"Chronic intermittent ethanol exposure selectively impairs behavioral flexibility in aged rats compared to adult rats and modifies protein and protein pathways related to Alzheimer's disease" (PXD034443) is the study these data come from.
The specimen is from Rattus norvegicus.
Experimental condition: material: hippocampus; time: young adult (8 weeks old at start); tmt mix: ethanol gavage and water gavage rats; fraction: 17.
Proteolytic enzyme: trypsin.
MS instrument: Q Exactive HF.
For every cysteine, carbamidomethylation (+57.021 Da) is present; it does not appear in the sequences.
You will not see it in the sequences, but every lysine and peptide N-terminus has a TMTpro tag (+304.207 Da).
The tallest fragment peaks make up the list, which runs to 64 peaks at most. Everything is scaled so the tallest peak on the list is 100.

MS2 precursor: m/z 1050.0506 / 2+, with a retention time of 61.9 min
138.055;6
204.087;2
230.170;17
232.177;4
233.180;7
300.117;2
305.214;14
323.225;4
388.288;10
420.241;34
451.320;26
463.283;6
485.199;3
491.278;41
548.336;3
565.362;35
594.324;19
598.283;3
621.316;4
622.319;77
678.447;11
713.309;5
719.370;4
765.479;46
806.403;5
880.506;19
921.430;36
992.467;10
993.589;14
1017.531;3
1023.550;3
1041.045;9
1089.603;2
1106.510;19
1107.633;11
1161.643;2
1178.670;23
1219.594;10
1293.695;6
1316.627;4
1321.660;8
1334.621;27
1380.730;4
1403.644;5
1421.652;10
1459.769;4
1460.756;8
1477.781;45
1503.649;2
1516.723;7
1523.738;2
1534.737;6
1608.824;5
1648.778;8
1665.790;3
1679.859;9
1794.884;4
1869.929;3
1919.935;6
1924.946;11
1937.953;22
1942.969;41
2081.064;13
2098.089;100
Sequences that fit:
1. DAMPSDANLN[Deamidated]SINK, 99%
Modified residues: deamidation on N10 | Chemical formula: C76[13C]14H149N19[15N]4O31S | Monoisotopic mass: 2098.0862 Da | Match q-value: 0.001 | Source protein: Protein phosphatase 3 catalytic subunit alpha (Ppp3ca, P63329) | Measured neutral mass: 2098.087 Da
Fragment annotation:
622.319: b3
765.479: y4
1477.781: y11
491.278: b2
921.430: b6
565.362: y2
420.241: b1
1334.621: b10
451.320: y1
1178.670: y8
594.324: a3
1106.510: b8
880.506: y5
305.214: cleaved tag
993.589: y6
1107.633: y7
678.447: y3
1219.594: b9
1421.652: b11
992.467: b7
1679.859: y13
1041.045: precursor-18^2
1460.756: y11-17
1648.778: b13
1516.723: b12-18
463.283: a2
1534.737: b12
1293.695: y9
806.403: b5
1608.824: y12
1403.644: b11-18
1459.769: y11-18
1380.730: y10
719.370: b4
548.336: y2-17
598.283: internal-PSDANL
485.199: internal-PSDAN
1161.643: y8-17
300.117: internal-PSD